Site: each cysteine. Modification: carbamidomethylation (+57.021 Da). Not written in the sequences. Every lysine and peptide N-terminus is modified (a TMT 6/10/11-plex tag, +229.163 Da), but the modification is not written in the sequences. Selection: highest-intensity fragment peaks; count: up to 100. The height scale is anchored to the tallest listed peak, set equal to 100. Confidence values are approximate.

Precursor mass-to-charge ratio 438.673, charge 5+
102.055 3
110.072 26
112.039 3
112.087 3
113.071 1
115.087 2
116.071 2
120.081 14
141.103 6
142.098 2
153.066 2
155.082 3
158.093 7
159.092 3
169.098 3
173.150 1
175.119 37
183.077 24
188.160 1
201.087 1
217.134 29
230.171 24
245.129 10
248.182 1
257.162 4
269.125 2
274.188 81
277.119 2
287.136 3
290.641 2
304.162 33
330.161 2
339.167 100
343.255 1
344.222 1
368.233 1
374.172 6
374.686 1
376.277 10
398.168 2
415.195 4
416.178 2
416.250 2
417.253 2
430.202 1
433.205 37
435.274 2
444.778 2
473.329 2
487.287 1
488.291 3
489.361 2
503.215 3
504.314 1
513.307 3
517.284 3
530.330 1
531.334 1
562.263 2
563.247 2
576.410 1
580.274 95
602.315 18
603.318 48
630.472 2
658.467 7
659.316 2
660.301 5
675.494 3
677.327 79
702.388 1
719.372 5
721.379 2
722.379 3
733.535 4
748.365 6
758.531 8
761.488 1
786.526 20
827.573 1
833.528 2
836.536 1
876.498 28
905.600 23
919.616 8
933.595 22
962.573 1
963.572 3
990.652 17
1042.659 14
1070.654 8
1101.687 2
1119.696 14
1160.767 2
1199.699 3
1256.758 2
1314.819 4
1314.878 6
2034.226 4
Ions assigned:
m/z 102.055: immonium E
m/z 110.072: immonium H
m/z 120.081: immonium F
m/z 159.092: immonium W
m/z 230.171: intact tag
m/z 376.277: y1
m/z 435.274: precursor-NH3⁵⁺
m/z 630.472: a2
m/z 658.467: b2
m/z 733.535: y2
m/z 758.531: a3
m/z 786.526: b3
m/z 905.600: a4
m/z 919.616: y3
m/z 933.595: b4
m/z 990.652: y4
m/z 1042.659: a5
m/z 1070.654: b5
m/z 1101.687: y5-H2O
m/z 1119.696: y5
m/z 1199.699: b6
m/z 1256.758: y6
Putative IDs: {"AKQFHEAWKK": "99%"}
Mods: only the fixed ones
Molecular formula: C92[13C]16H169N21[15N]4O22
Share of listed intensity explained: 23%
Bond coverage: 8 of 9
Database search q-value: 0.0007
Species: Homo sapiens
Neutral mass: 2188.329 Da
Order taken from the database: A1-K2

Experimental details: The origin of the sample is Homo sapiens. Sample conditions: strain: iPSC line with NKX2-1 GFP and SFTPC tdTomato reporters; material: iPSC-derived alveolar epithelial type 2 cells; genotype: doxycycline-inducible KRAS G12D in AAVS1; extract: whole proteome; tmt mix: doxycycline vs vehicle. Proteolytic enzyme: trypsin. Acquisition was done on Q Exactive HF-X. The peak lists were processed by MaxQuant, which moves fragments of known charge to their 1+ m/z.